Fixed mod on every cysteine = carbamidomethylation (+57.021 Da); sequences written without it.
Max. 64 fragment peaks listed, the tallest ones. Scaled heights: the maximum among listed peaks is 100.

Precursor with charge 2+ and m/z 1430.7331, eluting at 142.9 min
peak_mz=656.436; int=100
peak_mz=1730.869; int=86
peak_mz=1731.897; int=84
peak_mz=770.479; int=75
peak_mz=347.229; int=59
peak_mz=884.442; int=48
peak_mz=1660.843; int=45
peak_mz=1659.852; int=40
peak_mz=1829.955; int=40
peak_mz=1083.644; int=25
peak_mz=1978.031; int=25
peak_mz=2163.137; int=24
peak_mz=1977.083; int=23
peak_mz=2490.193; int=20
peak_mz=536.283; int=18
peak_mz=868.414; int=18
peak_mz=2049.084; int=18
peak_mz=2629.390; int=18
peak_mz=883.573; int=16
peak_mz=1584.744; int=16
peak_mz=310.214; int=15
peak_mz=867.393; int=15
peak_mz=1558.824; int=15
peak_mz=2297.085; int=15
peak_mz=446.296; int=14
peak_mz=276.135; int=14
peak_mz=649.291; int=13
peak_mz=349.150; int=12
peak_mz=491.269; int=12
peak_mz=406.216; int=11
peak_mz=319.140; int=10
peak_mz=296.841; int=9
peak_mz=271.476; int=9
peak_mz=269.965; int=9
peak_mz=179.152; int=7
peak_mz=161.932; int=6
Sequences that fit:
- FFAGLYNAFVATDCSIAEINPLVVTK (good)
Molecular formula: C133H202N30O38S | Calculated mass: 2859.4517 Da | Error: -0.0 ppm | Share of listed intensity explained: 65% | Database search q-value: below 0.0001 | Protein: Succinate--CoA ligase [ADP-forming] subunit beta (sucC, Q6MGW1) | Protein positions: 180-205 | Organism: Bdellovibrio bacteriovorus | Precursor neutral mass: 2859.452 Da | Order not fixed by the main ion series: F1-L5, Y6-A8, D13-I16, A17-E18, P21-L22, V24-K26
Annotation:
peak_mz=656.436; int=100; assignment=y6
peak_mz=1730.869; int=86; assignment=y16
peak_mz=1731.897; int=84; assignment=none
peak_mz=770.479; int=75; assignment=y7
peak_mz=347.229; int=59; assignment=y3
peak_mz=884.442; int=48; assignment=b8
peak_mz=1660.843; int=45; assignment=y15+i
peak_mz=1659.852; int=40; assignment=y15
peak_mz=1829.955; int=40; assignment=y17
peak_mz=1083.644; int=25; assignment=y10
peak_mz=1978.031; int=25; assignment=none
peak_mz=2163.137; int=24; assignment=none
peak_mz=1977.083; int=23; assignment=none
peak_mz=2490.193; int=20; assignment=none
peak_mz=536.283; int=18; assignment=b5
peak_mz=868.414; int=18; assignment=none
peak_mz=2049.084; int=18; assignment=none
peak_mz=2629.390; int=18; assignment=none
peak_mz=883.573; int=16; assignment=y8
peak_mz=1584.744; int=16; assignment=none
peak_mz=310.214; int=15; assignment=internal PLV
peak_mz=867.393; int=15; assignment=b8-NH3
peak_mz=1558.824; int=15; assignment=y14
peak_mz=2297.085; int=15; assignment=none
peak_mz=446.296; int=14; assignment=y4
peak_mz=276.135; int=14; assignment=internal FAG
peak_mz=649.291; int=13; assignment=none
peak_mz=349.150; int=12; assignment=internal YNA
peak_mz=491.269; int=12; assignment=none
peak_mz=406.216; int=11; assignment=none
peak_mz=319.140; int=10; assignment=none
peak_mz=296.841; int=9; assignment=none
peak_mz=271.476; int=9; assignment=none
peak_mz=269.965; int=9; assignment=none
peak_mz=179.152; int=7; assignment=none
peak_mz=161.932; int=6; assignment=none

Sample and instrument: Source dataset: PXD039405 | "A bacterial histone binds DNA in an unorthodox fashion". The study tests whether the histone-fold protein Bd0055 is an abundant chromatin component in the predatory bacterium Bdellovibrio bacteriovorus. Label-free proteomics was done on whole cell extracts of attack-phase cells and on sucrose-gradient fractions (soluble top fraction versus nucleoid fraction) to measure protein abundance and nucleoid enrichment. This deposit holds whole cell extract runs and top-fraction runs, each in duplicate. Experimental condition: organism: Bdellovibrio bacteriovorus; material: cells; extract: whole cell extract; method: Q Exactive, HCD, 120 min gradient. The digest was prepared with trypsin. Fragment ions were generated by HCD.